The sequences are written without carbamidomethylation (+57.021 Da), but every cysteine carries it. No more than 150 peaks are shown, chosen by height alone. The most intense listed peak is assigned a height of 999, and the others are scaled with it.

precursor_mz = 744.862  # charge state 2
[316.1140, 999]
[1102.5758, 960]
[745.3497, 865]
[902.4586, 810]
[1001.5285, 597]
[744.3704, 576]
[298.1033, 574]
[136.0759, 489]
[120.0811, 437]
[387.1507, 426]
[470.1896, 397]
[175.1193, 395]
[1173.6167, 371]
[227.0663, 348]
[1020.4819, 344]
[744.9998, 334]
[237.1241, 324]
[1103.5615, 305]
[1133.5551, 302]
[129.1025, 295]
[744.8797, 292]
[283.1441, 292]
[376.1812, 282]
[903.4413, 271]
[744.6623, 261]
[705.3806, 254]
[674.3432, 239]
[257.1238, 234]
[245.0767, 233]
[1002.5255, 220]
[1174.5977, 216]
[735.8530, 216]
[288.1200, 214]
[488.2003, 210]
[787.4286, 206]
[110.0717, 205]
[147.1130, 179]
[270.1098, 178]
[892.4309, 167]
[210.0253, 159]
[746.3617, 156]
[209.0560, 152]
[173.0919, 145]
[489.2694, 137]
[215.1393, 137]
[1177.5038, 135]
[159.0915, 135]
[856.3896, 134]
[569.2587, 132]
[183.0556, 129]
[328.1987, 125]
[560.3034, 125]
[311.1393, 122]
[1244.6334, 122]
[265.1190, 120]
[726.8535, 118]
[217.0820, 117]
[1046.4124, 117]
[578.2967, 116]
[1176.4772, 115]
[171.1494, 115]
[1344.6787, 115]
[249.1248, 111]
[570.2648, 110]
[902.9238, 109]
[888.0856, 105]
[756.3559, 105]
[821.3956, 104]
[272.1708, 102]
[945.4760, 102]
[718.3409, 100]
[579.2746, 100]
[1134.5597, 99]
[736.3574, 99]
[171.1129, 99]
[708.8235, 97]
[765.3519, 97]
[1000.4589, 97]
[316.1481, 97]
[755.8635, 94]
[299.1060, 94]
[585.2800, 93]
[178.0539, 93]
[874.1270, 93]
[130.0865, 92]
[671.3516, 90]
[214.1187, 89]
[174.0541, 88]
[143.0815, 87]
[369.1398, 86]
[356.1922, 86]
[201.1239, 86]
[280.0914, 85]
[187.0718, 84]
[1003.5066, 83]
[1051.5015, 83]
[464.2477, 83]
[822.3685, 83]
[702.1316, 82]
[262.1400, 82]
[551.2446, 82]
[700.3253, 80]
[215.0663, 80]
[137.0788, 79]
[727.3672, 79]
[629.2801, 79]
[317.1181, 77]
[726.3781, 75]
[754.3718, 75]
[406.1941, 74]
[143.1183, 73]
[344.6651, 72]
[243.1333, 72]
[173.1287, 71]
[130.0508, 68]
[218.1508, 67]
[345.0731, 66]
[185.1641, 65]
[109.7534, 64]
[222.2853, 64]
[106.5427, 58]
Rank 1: (ac)-DSAATVDLNAINDK
ID confidence: 0.85
Lower-ranked matches: n/a
Calculated mass: 1487.7104 Da; Intensity explained: 42%; Cleavages seen: 12 of 13; Source protein: Uncharacterized protein (WBGene00104946, A0A8R1YFW3); Residues: 2437-2450; Residues whose order the peaks leave open: D1-S2
Peak annotations: 129.1025 y1-H2O, 130.0508 a1, 130.0865 y1-NH3, 143.0815 AA internal, 147.1130 y1, 173.0919 AT internal, 173.1287 TV-CO internal, 201.1239 TV internal, 217.0820 a2, 227.0663 b2-H2O, 245.0767 b2, 262.1400 y2, 288.1200 a3, 298.1033 b3-H2O, 299.1060 b3-H2O+i, 316.1140 b3, 316.1481 TVD internal, 317.1181 b3+i, 369.1398 b4-H2O, 376.1812 y3, 387.1507 b4, 470.1896 b5-H2O, 488.2003 b5, 489.2694 y4, 560.3034 y5, 569.2587 b6-H2O, 674.3432 y6, 735.8530 prec-H2O²⁺, 736.3574 prec-H2O²⁺+i, 787.4286 y7, 902.4586 y8, 1000.4589 b10, 1001.5285 y9, 1002.5255 y9+i, 1102.5758 y10, 1173.6167 y11

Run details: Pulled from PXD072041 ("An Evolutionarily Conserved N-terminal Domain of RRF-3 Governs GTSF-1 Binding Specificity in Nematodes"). Organisms in this study: Caenorhabditis briggsae and Pristionchus pacificus. Recorded for this sample: material: whole animals (gravid adults); genotype: wild type; treatment: IgG control (rabbit IgG); time: adult; extract: immunoprecipitation. The proteins underwent trypsin digestion. Fragmentation: HCD; instrument: Q Exactive Plus.